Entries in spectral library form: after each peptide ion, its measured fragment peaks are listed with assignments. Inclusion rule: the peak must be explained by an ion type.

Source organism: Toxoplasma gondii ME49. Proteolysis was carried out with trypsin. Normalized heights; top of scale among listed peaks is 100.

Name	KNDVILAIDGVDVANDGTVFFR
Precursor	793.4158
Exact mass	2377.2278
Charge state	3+
175.119  21 [y1]
387.153  33 [int(DGVD)]
457.241  27 [b4]
469.257  51 [y3]
683.410  29 [b6]
726.394  50 [y6]
754.444  56 [b7]
841.422  25 [y7]
867.530  37 [b8]
955.466  100 [y8]
1009.479  21 [y9-17]
1026.502  82 [y9]
1039.583  27 [b10]
1125.567  21 [y10]
1240.597  50 [y11]
1253.674  71 [b12]
Estimated confidence: high

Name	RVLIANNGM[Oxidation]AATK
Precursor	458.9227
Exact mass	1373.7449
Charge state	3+
248.159  16 [y2]
256.177  9 [b2]
341.264  10 [a3]
369.261  78 [b3]
454.349  19 [a4]
482.346  100 [b4]
525.388  13 [a5]
530.294  15 [y6-64]
537.270  11 [y5]
553.382  60 [b5]
594.292  49 [y6]
644.336  11 [y7-64]
667.425  44 [b6]
691.312  12 [y7-17]
708.336  32 [y7]
805.351  16 [y8-17]
876.390  9 [y9-17]
Estimated confidence: high